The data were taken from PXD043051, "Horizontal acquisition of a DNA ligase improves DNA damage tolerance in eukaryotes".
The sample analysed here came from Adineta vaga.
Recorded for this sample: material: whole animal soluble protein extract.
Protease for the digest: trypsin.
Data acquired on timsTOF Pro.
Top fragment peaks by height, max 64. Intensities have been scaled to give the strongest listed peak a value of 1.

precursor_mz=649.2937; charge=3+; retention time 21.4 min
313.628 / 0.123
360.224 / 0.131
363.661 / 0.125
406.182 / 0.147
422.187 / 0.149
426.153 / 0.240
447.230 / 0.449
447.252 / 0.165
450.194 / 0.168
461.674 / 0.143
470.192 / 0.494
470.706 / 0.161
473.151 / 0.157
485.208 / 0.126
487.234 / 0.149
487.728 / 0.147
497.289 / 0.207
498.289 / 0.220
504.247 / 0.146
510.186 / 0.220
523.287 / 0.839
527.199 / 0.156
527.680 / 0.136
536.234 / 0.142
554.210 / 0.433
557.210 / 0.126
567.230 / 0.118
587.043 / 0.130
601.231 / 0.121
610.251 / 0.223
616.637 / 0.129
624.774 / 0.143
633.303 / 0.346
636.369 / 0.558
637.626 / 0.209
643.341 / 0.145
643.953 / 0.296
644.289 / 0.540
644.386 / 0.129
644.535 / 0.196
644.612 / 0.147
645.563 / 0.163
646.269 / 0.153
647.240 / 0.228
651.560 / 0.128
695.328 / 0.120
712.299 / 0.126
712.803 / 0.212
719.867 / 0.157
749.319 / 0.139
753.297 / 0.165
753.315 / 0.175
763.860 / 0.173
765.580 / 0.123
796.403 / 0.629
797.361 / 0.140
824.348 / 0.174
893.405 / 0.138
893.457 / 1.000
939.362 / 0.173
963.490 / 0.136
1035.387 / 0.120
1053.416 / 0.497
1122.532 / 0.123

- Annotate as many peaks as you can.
  360.224 = y3 +VNK, 523.287 = y4 +Y, 636.369 = y5 +I, 796.403 = y6 +C(+57.02), 893.457 = y7 +P, 447.230 = y7 2+, 504.247 = y8 2+ +N, 1122.532 = y9 +D, 893.405 = y15 2+, 426.153 = b3 +C(+57.02)QH, 554.210 = b4 +Q, 753.315 = b6 +QA, 824.348 = b7 +A, 939.362 = b8 +D, 470.192 = b8 2+, 1053.416 = b9 +N, 712.299 = b12 2+ +PC(+57.02)I, 461.674 = b8-NH3 2+, 1035.387 = b9-H2O, 567.230 = b10-NH3 2+, 647.240 = b11-NH3 2+, 633.303 = internal PC(+57.02)IYV, 712.803 = b12 2+ M+1

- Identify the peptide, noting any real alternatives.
    C(+57.02)QHQQAADNPC(+57.02)IYVNK	99%

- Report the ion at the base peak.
  Peak m/z 893.457 -> y7: the last 7 residues (PCIYVNK), charge 1+.

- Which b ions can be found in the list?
  b3, b4, b6, b7, b8, b9 and b12.

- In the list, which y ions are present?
  y3, y4, y5, y6, y7, y8, y9 and y15.